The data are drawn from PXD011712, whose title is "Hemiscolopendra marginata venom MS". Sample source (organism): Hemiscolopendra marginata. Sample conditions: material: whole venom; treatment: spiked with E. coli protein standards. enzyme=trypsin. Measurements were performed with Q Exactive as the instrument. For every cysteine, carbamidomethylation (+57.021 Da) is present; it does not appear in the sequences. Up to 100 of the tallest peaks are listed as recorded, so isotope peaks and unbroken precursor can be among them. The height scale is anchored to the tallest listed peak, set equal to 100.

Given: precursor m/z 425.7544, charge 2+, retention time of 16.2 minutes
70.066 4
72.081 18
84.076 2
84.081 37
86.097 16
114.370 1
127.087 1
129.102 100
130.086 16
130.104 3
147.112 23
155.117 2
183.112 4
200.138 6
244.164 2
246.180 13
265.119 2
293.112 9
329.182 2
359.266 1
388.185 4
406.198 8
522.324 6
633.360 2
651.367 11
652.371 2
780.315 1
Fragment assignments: none
Peptide matches: no reliable match
Observed mass: 849.494 Da